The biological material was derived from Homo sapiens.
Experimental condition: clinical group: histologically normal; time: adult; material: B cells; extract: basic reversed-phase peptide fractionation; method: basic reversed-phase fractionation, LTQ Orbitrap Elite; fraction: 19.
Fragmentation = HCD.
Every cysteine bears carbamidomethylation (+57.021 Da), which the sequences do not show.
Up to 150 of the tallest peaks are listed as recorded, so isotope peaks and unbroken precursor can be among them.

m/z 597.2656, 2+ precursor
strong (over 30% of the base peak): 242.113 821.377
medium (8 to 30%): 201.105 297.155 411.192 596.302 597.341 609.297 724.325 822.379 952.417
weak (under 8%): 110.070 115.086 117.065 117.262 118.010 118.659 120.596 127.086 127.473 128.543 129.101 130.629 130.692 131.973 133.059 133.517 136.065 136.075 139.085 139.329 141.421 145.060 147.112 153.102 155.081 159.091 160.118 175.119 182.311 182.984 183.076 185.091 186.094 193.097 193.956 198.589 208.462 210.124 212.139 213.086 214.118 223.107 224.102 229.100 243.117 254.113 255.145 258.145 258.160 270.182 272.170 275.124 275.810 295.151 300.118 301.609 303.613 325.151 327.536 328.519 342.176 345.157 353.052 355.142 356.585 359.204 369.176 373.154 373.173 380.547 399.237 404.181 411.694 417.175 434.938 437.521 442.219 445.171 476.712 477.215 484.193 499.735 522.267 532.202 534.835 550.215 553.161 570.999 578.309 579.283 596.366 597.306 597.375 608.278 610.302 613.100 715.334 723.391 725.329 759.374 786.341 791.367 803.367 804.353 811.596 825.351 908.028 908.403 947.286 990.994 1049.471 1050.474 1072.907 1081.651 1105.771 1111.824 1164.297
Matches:
1. SGPMPDSYSPR - confident, 99%
Modifications: none | Monoisotopic mass: 1192.5183 Da | Backbone bonds with an ion: 9 of 10 | Protein match: Valine--tRNA ligase (VARS1, P26640) | Location: 293-303 | Precursor neutral mass: 1192.517 Da | Order not shown by the fragments: S1-G2
Fragment ions: 821.377 = y7; 242.113 = b3; 609.297 = y5; 201.105 = internal PM-CO; 822.379 = y7 13C; 724.325 = y6; 411.192 = y7^2; 952.417 = y8; 229.100 = internal PM; 255.145 = y2-NH3; 175.119 = y1; 272.170 = y2; 213.086 = internal PD; 1049.471 = y9; 803.367 = y7-H2O; 804.353 = y7-NH3; 155.081 = internal GP; 127.086 = internal GP-CO; 359.204 = y3; 610.302 = y5 13C; 224.102 = b3-H2O; 522.267 = y4; 214.118 = a3; 550.215 = internal PDSYS; 300.118 = internal PDS; 373.154 = b4; 342.176 = y3-NH3; 185.091 = internal SP; 476.712 = y8^2; 145.060 = b2; 243.117 = b3 13C; 725.329 = y6 13C; 1050.474 = y9 13C; 117.065 = a2; 136.075 = Y immonium; 477.215 = y8^2 13C; 345.157 = a4; 355.142 = b4-H2O; 411.694 = y7^2 13C